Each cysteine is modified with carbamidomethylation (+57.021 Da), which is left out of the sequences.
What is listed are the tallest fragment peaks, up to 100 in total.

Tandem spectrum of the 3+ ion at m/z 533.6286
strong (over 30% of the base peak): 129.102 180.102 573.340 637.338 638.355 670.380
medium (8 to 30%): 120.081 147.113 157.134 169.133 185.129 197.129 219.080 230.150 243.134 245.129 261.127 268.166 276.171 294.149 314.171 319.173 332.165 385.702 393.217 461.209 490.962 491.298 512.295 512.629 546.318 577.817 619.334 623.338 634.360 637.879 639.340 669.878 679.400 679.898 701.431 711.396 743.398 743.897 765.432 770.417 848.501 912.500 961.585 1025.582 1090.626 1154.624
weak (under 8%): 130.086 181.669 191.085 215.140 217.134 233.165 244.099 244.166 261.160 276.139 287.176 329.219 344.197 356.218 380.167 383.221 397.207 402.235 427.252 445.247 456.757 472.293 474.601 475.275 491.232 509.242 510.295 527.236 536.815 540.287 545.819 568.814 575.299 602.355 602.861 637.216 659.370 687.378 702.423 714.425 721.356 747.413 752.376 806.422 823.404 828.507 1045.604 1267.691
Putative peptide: LM[Oxidation]ALELFKPFVM[Oxidation]K
Confidence: 99%
Mods: oxidation on M2 and oxidation on M12 | Calculated mass: 1597.8612 Da | Explained intensity: 62% | Cleavages seen: 12 of 12 | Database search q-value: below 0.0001 | Source protein: DNA-directed RNA polymerase subunit beta' (rpoC, P9WGY7) | Position in protein: 446-458 | Protein's organism: Mycobacterium tuberculosis | Precursor neutral mass: 1597.864 Da
Identified fragments:
mz,ion
120.081,imm(F)
129.102,y1-H2O
130.086,y1-NH3
147.113,y1
197.129,b2-CH4SO
230.150,y2-CH4SO
261.127,b2
268.166,b3-CH4SO
276.139,y2-H2O
287.176,y5-CH4SO^2
294.149,y2
314.171,ALE internal
319.173,y5^2
329.219,y3-CH4SO
332.165,b3
344.197,PFV internal
356.218,LEL internal
383.221,y6^2
393.217,y3
427.252,ALEL internal
445.247,b4
456.757,y7^2
461.209,M[Oxidation]ALE internal
472.293,KPFV internal
491.232,PFVM[Oxidation] internal
510.295,b5-CH4SO
512.295,prec-CH4SO^3
512.629,prec-CH4SO^3+i
540.287,y4
545.819,y9-CH4SO^2
568.814,y9-H2O^2
573.340,y5-CH4SO
577.817,y9^2
634.360,y10^2
637.338,y5
637.879,y11-CH4SO^2
669.878,y11^2
670.380,y11^2+i
687.378,b6
701.431,y6-CH4SO
711.396,y12-CH4SO^2
743.398,y12^2
743.897,y12^2+i
765.432,y6
848.501,y7-CH4SO
912.500,y7
961.585,y8-CH4SO
1025.582,y8
1090.626,y9-CH4SO
1154.624,y9

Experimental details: Organism of origin: Mycobacterium tuberculosis H37Rv. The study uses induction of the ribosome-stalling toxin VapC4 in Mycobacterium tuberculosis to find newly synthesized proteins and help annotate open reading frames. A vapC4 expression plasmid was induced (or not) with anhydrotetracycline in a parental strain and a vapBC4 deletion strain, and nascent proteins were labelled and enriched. Enzyme: trypsin. Which instrument? Orbitrap Eclipse.